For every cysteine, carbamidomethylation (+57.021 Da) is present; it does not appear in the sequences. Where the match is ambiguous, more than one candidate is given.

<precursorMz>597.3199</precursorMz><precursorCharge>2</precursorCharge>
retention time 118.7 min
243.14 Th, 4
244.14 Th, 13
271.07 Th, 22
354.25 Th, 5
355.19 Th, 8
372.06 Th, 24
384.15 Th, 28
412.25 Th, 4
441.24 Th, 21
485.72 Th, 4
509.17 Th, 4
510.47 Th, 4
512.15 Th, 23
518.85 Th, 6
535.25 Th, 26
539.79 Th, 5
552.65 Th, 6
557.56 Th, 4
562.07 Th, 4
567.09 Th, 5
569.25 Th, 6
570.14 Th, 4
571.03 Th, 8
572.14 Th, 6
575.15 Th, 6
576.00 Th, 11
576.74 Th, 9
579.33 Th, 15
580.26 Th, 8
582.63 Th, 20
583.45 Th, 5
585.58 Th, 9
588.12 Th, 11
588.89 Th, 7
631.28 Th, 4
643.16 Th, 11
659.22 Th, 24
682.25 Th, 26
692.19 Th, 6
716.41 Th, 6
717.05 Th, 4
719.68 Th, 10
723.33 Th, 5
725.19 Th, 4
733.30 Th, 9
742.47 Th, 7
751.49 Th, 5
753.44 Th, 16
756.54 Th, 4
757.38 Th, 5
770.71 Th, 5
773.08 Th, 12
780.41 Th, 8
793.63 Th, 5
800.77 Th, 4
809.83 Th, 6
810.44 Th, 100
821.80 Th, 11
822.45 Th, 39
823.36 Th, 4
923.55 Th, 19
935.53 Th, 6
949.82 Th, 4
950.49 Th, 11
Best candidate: (carb)-NLIGAFYQPK
Chance of being right: 90%
Modified residues: carbamylation on the N-terminus | Theoretical neutral mass: 1192.6241 Da | Explained intensity: 59% | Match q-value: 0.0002 | Protein's organism: Bacillus subtilis | Order not fixed by the main ion series: N1-L2, P9-K10
Peak identities:
a2+	243.14
y2+	244.14
b2+	271.07
y3-H2O+	354.25
y3-NH3+	355.19
y3+	372.06
b3+	384.15
b4+	441.24
b5+	512.15
y4+	535.25
prec-H2O++	588.12
b6+	659.22
y5+	682.25
y6+	753.44
y7+	810.44
b7+	822.45
b7+ isotope	823.36
y8+	923.55
b8+	950.49

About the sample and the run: Source organism: Bacillus subtilis subsp. subtilis str. 168. The protease here was trypsin. Peptide fragmentation: CID. MS2 resolution: low (0.5 m/z tolerance).